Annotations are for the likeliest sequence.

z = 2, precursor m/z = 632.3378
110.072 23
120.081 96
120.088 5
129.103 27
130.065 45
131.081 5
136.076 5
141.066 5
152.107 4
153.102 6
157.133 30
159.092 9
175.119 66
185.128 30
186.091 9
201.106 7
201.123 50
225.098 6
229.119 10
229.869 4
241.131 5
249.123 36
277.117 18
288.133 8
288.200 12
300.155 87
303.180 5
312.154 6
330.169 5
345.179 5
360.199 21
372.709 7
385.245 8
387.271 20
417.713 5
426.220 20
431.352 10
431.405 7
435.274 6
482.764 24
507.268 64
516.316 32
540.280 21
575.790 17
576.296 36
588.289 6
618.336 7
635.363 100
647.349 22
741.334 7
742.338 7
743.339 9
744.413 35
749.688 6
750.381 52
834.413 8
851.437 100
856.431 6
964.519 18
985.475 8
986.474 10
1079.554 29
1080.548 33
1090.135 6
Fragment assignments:
120.081 F immonium
157.133 a2
175.119 y1
185.128 b2
201.123 internal DI-CO
229.119 internal DI
300.155 b3
303.180 y2
312.154 internal DIT-H2O
330.169 internal DIT
345.179 internal TDK
360.199 y3
417.713 y7-NH3++
426.220 y7++
482.764 y8++
507.268 y4
540.280 y9++
575.790 y10++
618.336 y5-NH3
635.363 y5
834.413 y7-NH3
851.437 y7
964.519 y8
1079.554 y9
1080.548 y9 isotope
Interpretation: LADITDKFGQR (confidence 99%)
Mods: none
Chemical formula: C55H90N16O18
Monoisotopic mass: 1262.6619 Da
Intensity explained: 61%
From protein: Guanine deaminase (GDA, Q9Y2T3)
Location: 153-163
Organism: Homo sapiens
Order taken from the database: T5-D6

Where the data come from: This one is from Homo sapiens. MS2 fragmentation method: HCD.